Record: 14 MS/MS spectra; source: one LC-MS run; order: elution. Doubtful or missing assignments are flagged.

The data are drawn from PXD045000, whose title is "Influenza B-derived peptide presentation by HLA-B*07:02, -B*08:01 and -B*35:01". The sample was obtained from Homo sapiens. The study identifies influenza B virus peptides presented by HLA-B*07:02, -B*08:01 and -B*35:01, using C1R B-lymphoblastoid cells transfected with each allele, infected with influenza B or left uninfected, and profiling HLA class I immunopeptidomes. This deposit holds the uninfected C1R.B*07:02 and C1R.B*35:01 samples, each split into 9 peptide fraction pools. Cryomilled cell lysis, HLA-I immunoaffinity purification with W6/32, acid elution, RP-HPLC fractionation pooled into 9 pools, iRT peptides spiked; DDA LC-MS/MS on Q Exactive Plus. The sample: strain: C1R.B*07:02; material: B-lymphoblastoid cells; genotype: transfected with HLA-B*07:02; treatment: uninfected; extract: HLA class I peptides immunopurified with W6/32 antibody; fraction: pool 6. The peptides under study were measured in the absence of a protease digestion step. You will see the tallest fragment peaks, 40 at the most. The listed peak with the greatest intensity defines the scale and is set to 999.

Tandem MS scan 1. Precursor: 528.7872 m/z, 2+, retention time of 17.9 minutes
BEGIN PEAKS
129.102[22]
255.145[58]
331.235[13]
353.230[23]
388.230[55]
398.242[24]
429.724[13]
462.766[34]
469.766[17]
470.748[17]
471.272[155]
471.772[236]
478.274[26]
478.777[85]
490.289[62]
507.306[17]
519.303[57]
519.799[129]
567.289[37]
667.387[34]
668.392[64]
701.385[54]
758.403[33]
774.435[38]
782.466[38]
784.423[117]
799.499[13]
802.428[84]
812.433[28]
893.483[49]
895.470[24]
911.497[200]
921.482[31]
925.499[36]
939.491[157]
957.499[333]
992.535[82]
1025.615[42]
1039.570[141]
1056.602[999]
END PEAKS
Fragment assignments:
y2 255.15
y5 567.29
y8 957.50
b3 353.23
b4 490.29
b6 701.39
b7 802.43
b8 939.49
b7-H2O 784.42
b8-H2O 921.48
a7 774.44
a8 911.50
Ranked matches:
* VPRHPNTHV: very high

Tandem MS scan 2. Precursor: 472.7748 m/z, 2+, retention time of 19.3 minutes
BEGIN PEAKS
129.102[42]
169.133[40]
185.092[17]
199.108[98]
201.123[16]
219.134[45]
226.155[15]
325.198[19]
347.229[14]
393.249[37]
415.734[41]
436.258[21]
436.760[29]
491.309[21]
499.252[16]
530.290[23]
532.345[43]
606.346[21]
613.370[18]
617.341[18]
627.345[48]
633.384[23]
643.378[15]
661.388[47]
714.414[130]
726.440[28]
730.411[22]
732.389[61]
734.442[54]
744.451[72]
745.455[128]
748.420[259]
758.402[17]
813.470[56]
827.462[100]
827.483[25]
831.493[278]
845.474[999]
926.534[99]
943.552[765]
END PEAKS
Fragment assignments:
y2 219.13
y3 347.23
y5 532.35
y6 661.39
y7 748.42
y8 845.47
y2-H2O 201.12
y6-H2O 643.38
y7-H2O 730.41
y8-H2O 827.46
a2 169.13
internal PS 185.09
internal PSEGK 499.25
internal PSEGKK 627.35
Ranked matches:
* VPSEGKKSL: very high

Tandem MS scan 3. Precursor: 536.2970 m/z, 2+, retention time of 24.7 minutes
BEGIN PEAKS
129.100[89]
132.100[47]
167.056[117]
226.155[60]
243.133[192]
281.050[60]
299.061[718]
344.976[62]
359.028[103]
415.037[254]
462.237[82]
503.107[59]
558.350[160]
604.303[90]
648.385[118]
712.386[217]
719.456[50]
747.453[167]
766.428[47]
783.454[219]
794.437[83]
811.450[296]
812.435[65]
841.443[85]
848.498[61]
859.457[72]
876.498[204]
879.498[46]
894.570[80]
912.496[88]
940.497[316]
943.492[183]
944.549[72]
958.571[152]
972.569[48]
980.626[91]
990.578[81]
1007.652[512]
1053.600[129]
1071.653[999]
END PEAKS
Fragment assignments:
y1 132.10
y5 604.30
y8 943.49
b2 226.16
b6 712.39
b7 811.45
b8 940.50
y2-H2O 243.13
y8-CH4SO 879.50
b6-CH4SO 648.39
b7-CH4SO 747.45
b7-NH3 794.44
b8-CH4SO 876.50
b8-NH3++ 462.24
a7 783.45
a8 912.50
Ranked matches:
* KPKNPM(ox)VEL: very high

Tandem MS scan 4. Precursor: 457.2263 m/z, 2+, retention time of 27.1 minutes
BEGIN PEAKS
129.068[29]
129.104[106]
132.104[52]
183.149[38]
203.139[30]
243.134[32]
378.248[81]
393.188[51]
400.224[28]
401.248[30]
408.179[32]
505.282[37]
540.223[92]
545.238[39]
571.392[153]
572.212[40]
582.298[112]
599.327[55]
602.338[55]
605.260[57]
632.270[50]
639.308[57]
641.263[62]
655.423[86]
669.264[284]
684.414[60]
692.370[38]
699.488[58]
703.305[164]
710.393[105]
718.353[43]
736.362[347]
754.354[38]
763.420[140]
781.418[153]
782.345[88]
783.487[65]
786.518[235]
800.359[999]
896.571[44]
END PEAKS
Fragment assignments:
y1 132.10
y3 408.18
y4 545.24
y5 632.27
y6 703.31
y7 800.36
b7 782.35
y2-H2O 243.13
y6-CH4SO 639.31
y7-CH4SO 736.36
b7-CH4SO 718.35
a2 183.15
a7 754.35
internal PASH 393.19
internal PASHM(ox) 540.22
internal PASHM(ox)E 669.26
Ranked matches:
* LPASHM(ox)EL: very high

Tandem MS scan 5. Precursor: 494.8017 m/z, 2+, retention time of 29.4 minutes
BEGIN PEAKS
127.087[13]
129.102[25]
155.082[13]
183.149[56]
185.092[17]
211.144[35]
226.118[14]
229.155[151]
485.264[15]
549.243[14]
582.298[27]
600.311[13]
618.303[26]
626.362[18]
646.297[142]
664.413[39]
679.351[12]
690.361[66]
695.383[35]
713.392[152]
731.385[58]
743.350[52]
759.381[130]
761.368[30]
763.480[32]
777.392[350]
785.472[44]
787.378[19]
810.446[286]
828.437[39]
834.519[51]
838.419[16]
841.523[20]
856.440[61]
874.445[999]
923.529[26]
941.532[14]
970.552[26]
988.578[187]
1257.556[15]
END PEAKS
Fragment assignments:
y5 664.41
y6 763.48
y7 834.52
b2 155.08
b3 226.12
a2 127.09
Ranked matches:
* GPAVKRITF: high
Another precursor seems to contribute: LPSSRM(ox)APL (2+), giving b2 211.14, y2 229.16, y6 690.36, b7 759.38, y7 777.39, y8 874.45

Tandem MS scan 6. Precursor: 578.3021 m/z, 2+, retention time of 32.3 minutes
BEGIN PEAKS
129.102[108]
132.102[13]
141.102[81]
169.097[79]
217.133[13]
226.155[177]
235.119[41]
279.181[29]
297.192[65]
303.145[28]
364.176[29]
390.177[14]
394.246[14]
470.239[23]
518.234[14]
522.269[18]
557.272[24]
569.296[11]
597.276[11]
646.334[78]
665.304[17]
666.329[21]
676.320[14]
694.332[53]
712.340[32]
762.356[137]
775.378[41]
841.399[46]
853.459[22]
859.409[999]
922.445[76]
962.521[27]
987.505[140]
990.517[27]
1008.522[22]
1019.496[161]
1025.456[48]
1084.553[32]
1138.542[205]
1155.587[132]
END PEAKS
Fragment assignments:
y2 303.15
y3 390.18
y4 518.23
y5 665.30
y6 762.36
y7 859.41
y8 987.51
y9 1084.55
b2 169.10
b3 297.19
b4 394.25
b8 853.46
b9 990.52
y7-H2O 841.40
b3-H2O 279.18
a2 141.10
a9 962.52
precursor-H2O++ 569.30
precursor 1155.59
internal PK 226.16
internal PPFQ 470.24
internal PPFQS 557.27
internal PFQSH 597.28
internal PPFQSH 694.33
Ranked matches:
* APKPPFQSHF: very high

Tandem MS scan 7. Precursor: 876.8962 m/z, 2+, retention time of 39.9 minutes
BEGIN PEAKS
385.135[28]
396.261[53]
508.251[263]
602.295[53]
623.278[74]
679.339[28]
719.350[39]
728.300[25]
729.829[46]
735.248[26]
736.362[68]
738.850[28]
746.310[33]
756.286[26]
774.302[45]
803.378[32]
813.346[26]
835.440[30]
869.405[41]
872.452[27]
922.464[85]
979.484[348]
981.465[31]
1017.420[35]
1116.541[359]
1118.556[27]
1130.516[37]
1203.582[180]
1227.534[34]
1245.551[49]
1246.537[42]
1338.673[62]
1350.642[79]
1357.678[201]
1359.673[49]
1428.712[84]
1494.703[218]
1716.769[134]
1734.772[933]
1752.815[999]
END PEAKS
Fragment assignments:
y4 508.25
y5 623.28
y6 736.36
y7 835.44
y8 922.46
y9 979.48
y10 1116.54
y11 1203.58
y11++ 602.30
y12 1350.64
y13++ 719.35
y14 1494.70
b7 774.30
b10 1017.42
b11 1130.52
b12 1245.55
b14++ 729.83
b15++ 803.38
y14-H2O++ 738.85
b4-H2O 385.14
b7-H2O 756.29
b12-H2O 1227.53
a7 746.31
Ranked matches:
* EEGSFSHGSVIDGRFE: very high

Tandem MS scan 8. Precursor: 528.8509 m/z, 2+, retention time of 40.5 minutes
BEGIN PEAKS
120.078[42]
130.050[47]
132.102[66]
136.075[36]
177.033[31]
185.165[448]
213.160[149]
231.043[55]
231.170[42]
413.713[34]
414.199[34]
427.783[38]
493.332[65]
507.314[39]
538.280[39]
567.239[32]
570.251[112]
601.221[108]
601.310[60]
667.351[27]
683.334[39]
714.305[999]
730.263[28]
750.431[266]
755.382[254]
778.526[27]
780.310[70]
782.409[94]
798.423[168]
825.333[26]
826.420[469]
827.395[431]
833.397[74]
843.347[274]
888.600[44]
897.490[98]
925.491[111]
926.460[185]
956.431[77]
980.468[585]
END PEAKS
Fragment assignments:
y1 132.10
y7 888.60
y8++ 493.33
b7 778.53
immonium F 120.08
Ranked matches:
* APLVRKIFL: high
Another precursor seems to contribute: RPYPSPGAVL (2+), giving y2 231.17, b5 601.31, b7 755.38, b8 826.42, b9 925.49

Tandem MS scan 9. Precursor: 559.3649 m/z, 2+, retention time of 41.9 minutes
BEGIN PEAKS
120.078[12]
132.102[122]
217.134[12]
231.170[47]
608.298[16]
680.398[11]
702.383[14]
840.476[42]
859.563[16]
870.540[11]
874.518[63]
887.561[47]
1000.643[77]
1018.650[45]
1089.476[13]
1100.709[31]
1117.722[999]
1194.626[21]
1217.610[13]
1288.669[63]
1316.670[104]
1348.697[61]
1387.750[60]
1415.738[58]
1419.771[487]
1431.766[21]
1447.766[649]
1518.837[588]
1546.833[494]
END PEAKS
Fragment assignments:
y2 231.17
b8 887.56
b9 1000.64
b8-NH3 870.54
a8 859.56
precursor 1117.72
Ranked matches:
* RPRGLPPLLV: low

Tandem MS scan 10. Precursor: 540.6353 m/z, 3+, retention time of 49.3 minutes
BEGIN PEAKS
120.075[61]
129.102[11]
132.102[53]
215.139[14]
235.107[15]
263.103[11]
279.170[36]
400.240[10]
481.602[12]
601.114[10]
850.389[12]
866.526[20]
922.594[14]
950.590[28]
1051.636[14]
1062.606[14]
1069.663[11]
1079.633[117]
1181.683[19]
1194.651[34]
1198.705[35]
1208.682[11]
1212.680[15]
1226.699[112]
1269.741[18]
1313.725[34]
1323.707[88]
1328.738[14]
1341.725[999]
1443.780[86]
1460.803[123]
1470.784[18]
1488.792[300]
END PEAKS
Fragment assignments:
y1 132.10
y2 279.17
b8 950.59
b9 1079.63
b10 1226.70
b11 1341.73
b12 1488.79
b9-NH3 1062.61
b10-H2O 1208.68
b11-H2O 1323.71
b12-H2O 1470.78
a8 922.59
a9 1051.64
a10 1198.71
a11 1313.73
a12 1460.80
internal FD-CO 235.11
internal FD 263.10
Ranked matches:
* RPREAKLVEFDFL: high

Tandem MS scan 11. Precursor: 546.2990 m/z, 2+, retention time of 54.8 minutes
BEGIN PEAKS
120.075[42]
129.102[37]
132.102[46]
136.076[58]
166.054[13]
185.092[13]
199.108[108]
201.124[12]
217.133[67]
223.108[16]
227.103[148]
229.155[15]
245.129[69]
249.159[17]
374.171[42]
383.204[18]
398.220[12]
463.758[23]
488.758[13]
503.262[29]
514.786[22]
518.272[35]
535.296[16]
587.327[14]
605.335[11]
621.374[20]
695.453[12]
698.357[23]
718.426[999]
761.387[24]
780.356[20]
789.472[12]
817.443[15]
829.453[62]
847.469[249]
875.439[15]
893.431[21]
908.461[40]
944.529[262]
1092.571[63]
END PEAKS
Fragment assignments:
y1 132.10
y5 621.37
y6 718.43
y7 847.47
y8 944.53
b2 245.13
b3 374.17
y7-H2O 829.45
y8-H2O++ 463.76
a2 217.13
internal PE-CO 199.11
internal PE 227.10
internal PGRLY 587.33
immonium Y 136.08
Ranked matches:
* FPEPGRLYL: very high

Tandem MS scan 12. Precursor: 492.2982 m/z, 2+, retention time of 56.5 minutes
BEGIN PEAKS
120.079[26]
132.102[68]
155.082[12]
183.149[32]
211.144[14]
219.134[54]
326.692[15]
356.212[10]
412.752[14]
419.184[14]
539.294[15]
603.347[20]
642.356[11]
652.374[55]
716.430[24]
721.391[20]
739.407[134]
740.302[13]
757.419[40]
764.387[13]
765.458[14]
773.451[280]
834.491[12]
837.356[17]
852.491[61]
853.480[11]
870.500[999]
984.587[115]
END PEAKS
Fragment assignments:
y1 132.10
y2 219.13
y5 603.35
y6 716.43
y7 773.45
y8 870.50
b2 211.14
b6 652.37
b6++ 326.69
b7 765.46
b8 852.49
y8-NH3 853.48
b8-H2O 834.49
a2 183.15
internal PG 155.08
internal PGIRD 539.29
Ranked matches:
* LPGIRDLSL: very high

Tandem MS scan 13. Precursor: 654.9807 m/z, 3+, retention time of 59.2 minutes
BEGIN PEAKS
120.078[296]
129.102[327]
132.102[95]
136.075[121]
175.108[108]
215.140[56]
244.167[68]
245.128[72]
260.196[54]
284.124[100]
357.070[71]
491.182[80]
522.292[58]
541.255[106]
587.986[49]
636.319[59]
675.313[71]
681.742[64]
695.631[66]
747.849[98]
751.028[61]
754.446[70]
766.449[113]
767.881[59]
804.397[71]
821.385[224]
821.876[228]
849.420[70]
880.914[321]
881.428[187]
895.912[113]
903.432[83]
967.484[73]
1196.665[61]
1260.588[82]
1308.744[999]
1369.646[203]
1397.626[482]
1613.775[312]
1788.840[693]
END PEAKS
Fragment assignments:
y2 175.11
b5 675.31
b7 903.43
b10 1260.59
b11 1397.63
b12++ 747.85
b13++ 821.39
b14 1788.84
a11 1369.65
immonium F 120.08
Ranked matches:
* ERM(ox)EIVELEDHPFFVG: high

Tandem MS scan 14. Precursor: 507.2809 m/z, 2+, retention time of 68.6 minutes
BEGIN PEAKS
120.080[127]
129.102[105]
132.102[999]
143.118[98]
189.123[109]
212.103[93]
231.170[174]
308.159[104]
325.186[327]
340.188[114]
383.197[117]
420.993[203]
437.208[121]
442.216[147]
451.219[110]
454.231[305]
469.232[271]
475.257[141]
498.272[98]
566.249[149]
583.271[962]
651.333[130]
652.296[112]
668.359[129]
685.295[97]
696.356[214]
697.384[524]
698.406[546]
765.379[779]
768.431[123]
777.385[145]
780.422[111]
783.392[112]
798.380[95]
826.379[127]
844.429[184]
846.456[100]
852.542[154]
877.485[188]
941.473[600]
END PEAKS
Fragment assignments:
y1 132.10
y2 231.17
b2 212.10
b3 325.19
b4 454.23
b5 583.27
b6 696.36
b7 783.39
b3-NH3 308.16
b4-NH3 437.21
b5-NH3 566.25
b7-H2O 765.38
a6 668.36
precursor-H2O++ 498.27
internal PIE 340.19
internal PIEE 469.23
Ranked matches:
* NPIEEISVL: very high